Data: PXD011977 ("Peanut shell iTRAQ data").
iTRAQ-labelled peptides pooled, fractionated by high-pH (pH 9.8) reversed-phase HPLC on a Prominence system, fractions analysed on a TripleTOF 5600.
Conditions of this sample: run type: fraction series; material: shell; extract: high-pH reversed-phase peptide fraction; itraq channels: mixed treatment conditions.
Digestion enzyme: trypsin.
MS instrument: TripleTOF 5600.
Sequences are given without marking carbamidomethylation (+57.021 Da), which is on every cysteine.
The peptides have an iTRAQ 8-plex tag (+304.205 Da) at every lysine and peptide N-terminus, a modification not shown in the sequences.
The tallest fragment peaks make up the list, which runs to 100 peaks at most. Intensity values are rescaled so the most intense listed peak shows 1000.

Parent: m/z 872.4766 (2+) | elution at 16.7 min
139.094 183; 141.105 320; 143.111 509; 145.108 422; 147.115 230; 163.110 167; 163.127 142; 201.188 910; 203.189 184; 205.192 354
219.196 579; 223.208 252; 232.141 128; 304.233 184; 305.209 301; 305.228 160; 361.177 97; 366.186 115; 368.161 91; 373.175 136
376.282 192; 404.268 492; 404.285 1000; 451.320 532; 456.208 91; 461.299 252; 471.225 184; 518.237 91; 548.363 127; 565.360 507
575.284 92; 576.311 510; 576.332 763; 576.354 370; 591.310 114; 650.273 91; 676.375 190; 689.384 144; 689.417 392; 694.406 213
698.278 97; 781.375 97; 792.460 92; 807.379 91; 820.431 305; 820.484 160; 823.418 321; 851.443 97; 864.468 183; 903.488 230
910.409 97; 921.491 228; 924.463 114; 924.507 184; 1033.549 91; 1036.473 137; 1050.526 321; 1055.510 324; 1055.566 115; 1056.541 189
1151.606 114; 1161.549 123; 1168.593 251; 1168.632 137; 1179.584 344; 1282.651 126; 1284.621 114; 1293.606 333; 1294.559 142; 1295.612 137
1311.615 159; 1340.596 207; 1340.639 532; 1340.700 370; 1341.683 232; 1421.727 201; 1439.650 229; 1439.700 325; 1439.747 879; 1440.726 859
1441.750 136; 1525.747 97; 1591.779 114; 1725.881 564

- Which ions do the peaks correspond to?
  451.32 y1 +K, 565.36 y2 +N, 694.41 y3 +E, 924.51 y5 +TE, 1168.63 y7 +IM, 404.29 b1 +V, 461.30 b2 +G, 576.33 b3 +D, 689.42 b4 +I, 921.49 b6 +MT, 1050.53 b7 +E, 1179.58 b8 +E, 1293.61 b9 +N, 1151.61 y7-17, 576.31 y7-17^2, 903.49 b6-18, 376.28 a1

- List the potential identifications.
  VGDIMTEENK
Probability: 99%
Not ruled out: none close

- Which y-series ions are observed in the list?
  y1, y2, y3, y5 and y7.